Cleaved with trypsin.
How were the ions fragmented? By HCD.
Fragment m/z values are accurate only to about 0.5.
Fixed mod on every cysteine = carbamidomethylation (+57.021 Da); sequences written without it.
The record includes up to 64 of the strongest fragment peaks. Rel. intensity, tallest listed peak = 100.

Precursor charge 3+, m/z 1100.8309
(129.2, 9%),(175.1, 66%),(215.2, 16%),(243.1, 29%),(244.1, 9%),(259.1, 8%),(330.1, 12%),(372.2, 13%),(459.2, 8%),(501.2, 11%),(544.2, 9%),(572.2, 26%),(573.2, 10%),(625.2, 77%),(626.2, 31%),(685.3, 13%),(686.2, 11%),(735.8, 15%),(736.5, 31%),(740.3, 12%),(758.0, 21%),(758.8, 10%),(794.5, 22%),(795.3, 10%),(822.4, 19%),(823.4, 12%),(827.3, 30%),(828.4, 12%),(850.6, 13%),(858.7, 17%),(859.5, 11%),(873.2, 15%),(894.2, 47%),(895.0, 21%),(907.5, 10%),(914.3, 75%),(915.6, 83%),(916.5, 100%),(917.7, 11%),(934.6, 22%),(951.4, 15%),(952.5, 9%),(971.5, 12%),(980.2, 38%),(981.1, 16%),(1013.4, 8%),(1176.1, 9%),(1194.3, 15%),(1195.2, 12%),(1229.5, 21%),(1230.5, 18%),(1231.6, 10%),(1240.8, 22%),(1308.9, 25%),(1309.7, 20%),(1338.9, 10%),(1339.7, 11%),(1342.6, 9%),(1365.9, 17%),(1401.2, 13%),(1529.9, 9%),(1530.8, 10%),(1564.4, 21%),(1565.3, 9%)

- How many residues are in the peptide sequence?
  28 residues.

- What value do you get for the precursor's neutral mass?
  It comes to 3299.471 Da, via (m/z − 1.00728) × 3.

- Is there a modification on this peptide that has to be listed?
  No modification to report.

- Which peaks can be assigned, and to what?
  y_1 (175.1), a_2 (215.2), b_2 (243.1), b_3 (372.2), b_4 (501.2), b_5 (572.2), b_5+i (573.2), y_5 (625.2), y_5+i (626.2), b_6 (685.3), y_6 (740.3), b_12²⁺ (758.0), b_7 (822.4), b_7+i (823.4), y_7 (827.3), y_7+i (828.4), y_15²⁺ (850.6), b_14²⁺ (858.7), y_16²⁺ (894.2), y_8 (914.3), b_15²⁺ (915.6), b_8 (951.4), b_8+i (952.5), b_16²⁺ (980.2), y_9 (1013.4), b_20²⁺ (1194.3), y_11 (1229.5), y_11+i (1230.5), y_22²⁺ (1308.9), b_23²⁺ (1338.9), y_12 (1342.6), y_26²⁺ (1529.9)

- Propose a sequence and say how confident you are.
  LEEEALHEYREDSNDKISEVSSDSFTDR
ID confidence: confident

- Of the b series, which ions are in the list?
  b2, b3, b4, b5, b6, b7, b8, b12, b14, b15, b16, b20 and b23.

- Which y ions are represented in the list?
  y1, y5, y6, y7, y8, y9, y11, y12, y15, y16, y22 and y26.